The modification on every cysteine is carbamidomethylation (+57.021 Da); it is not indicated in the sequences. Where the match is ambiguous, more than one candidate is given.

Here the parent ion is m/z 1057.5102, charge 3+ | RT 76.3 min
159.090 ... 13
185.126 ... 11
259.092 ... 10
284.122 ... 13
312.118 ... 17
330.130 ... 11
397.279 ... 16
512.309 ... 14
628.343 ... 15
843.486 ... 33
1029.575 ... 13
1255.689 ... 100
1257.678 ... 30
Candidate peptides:
1. EEAAWASSSAGNPADGLATEPESVFALDVLR[Label:13C(6)15N(4)] [0.60]
2. anything else [0.40]
Fragment annotation: 159.090 (imm W); 185.126 (y1); 259.092 (b2); 284.122 (int PAD); 312.118 (b3-18); 330.130 (b3); 397.279 (y3); 512.309 (y4); 628.343 (y11^2); 843.486 (y7); 1255.689 (y11)

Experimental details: The sample analysed here came from Homo sapiens. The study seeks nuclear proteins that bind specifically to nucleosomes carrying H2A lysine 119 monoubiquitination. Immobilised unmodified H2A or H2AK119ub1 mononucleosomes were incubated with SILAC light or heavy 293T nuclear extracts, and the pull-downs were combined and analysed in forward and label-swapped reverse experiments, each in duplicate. Conditions of this sample: strain: HEK293T; material: nuclear extract pull-down; extract: mononucleosome pull-down, in-gel digest; bait: H2AK119ub1 mononucleosome and unmodified H2A mononucleosome mixed. The protease used was trypsin. These are HCD spectra acquired on Q Exactive.